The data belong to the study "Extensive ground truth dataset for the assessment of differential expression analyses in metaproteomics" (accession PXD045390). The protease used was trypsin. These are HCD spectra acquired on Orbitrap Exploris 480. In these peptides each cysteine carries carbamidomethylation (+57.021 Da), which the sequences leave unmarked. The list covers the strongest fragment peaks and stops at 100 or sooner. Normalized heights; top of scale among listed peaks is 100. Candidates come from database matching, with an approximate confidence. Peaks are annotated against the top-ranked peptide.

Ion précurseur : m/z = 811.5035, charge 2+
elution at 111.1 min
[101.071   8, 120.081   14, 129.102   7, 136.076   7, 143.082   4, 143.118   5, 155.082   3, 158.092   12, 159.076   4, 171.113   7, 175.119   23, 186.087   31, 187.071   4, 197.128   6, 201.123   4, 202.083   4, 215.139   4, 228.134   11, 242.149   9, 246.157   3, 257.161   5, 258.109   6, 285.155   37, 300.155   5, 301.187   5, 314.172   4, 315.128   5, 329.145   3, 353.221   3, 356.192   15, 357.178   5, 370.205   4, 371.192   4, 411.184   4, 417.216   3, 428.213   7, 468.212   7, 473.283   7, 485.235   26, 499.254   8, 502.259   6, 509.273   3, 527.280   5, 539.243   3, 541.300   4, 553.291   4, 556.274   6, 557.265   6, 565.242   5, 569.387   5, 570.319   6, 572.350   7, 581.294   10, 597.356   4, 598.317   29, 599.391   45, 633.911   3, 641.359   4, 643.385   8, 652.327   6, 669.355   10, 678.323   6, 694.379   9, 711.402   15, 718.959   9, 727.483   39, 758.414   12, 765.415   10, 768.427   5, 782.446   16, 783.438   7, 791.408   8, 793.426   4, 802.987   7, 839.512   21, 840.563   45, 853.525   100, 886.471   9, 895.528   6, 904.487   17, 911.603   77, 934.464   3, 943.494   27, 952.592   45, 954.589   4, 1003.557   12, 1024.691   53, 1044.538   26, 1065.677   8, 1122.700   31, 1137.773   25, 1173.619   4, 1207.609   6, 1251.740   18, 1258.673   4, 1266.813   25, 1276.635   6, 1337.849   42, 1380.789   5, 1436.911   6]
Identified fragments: 175.119 y1, 599.391 y5, 727.483 y6, 840.563 y7, 911.603 y8, 1024.691 y9, 1137.773 y10, 569.387 y10++, 1266.813 y11, 633.911 y11++, 1337.849 y12, 1436.911 y13, 718.959 y13++, 186.087 b2, 285.155 b3, 356.192 b4, 485.235 b5, 598.317 b6, 711.402 b7, 782.446 b8, 895.528 b9, 468.212 b5-NH3, 581.294 b6-NH3, 694.379 b7-NH3, 765.415 b8-NH3, 158.092 a2, 257.161 a3, 802.987 parent-NH3++, 143.118 int. AV-CO, 171.113 int. AV, 197.128 int. TI-H2O, 215.139 int. TI, 242.149 int. AVA, 300.155 int. VAE, 314.172 int. AEL, 371.192 int. AVAE
Candidates, best first:
- NAVAELLALKPTIIR | almost certain
Modifications: none
Monoisotopic mass: 1620.9927 Da
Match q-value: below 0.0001
Likely also present: SNPHEILLVADSLTGQDAVNLAR/3 at m/z 811.76, with 202.083 b2, 246.157 y2, 473.283 y4, 572.350 y5, 643.385 y6, 678.323 b6, 758.414 y7, 791.408 b7, 886.471 y8, 904.487 b8, 943.494 y9, 1003.557 b9, 1044.538 y10